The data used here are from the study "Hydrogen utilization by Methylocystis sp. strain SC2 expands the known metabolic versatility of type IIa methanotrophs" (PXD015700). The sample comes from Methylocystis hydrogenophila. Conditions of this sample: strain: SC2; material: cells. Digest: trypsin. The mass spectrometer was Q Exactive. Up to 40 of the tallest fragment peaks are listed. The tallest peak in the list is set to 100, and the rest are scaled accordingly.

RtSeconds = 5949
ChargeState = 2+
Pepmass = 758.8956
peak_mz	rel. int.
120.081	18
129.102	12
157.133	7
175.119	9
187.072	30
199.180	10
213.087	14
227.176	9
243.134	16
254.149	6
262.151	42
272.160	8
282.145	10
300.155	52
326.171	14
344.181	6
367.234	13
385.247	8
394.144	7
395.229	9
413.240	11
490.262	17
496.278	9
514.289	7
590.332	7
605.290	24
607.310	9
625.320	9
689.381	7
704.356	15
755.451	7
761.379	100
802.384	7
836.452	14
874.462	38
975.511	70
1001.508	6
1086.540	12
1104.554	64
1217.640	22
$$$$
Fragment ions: 175.12 y1+ +R | 262.15 y2+ +S | 490.26 y4+ +LD | 605.29 y5+ +D | 704.36 y6+ +V | 761.38 y7+ +G | 874.46 y8+ +L | 975.51 y9+ +T | 1104.55 y10+ +E | 1217.64 y11+ +L | 187.07 b2+ +EG | 300.16 b3+ +L | 413.24 b4+ +L | 1086.54 y10-H2O+ | 282.15 b3-H2O+ | 395.23 b4-H2O+ | 625.32 b6-H2O+ | 272.16 a3+ | 385.25 a4+ | 199.18 LL-CO internal | 227.18 LL internal | 243.13 LE internal | 326.17 LET-H2O internal | 344.18 LET internal
ID: EGLLETLGVDLDSR - 0.99
Chemical formula: C64H109N17O25
Precursor mass error: -0.9 ppm
Matched intensity: 80%
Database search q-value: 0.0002
Residues the ladder does not order: E1-G2, L11-D12